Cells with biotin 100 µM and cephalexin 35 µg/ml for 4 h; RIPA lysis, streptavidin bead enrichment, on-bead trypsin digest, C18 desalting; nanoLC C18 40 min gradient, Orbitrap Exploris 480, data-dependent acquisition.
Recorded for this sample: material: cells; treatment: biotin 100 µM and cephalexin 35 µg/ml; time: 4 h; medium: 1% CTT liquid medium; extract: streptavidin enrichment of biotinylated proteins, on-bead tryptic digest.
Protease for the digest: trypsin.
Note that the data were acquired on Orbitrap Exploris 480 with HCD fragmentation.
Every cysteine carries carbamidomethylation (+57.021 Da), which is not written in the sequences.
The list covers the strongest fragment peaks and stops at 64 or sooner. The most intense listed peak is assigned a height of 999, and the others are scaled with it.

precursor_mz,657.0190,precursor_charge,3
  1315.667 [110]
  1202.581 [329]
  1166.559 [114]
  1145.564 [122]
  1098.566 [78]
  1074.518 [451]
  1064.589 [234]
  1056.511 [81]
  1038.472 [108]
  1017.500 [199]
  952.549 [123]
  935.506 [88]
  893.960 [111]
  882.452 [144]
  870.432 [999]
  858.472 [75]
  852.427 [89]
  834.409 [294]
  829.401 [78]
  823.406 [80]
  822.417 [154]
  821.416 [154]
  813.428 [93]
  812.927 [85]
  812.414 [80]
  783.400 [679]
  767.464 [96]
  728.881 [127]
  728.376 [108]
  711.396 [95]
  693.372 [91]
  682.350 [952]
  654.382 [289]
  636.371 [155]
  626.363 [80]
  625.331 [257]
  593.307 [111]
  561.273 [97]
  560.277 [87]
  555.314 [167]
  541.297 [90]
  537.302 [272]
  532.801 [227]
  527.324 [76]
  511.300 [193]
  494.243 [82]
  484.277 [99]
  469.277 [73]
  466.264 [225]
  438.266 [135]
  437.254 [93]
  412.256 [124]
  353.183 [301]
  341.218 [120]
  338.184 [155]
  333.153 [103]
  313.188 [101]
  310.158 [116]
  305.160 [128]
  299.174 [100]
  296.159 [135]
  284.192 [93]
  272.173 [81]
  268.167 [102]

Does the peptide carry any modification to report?
No, there is none to report.

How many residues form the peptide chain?
Peptide length = 20 residues.

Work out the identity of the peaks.
338.184: y2 +YR | 437.254: y3 +V | 625.331: y5 +ST | 682.350: y6 +G | 783.400: y7 +T | 870.432: y8 +S | 1017.500: y9 +F | 1074.518: y10 +G | 1145.564: y11 +A | 1202.581: y12 +G | 1315.667: y13 +I | 484.277: b5 | 555.314: b6 +A | 654.382: b7 +V | 767.464: b8 +I | 952.549: b11 +GAG | 852.427: y8-H2O | 1056.511: y10-H2O | 296.159: b3-H2O | 353.183: b4-H2O | 466.264: b5-H2O | 537.302: b6-H2O | 636.371: b7-H2O | 299.174: IGAG internal | 313.188: AGLA internal | 333.153: GAGF internal | 341.218: GLAV internal

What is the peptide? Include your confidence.
ELAGLAVIGAGFSTGSTVYR [0.99]

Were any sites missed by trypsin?
Count: 0.

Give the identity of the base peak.
The signal at m/z 870.432 is annotated y8: the last 8 residues (STGSTVYR), charge 1+.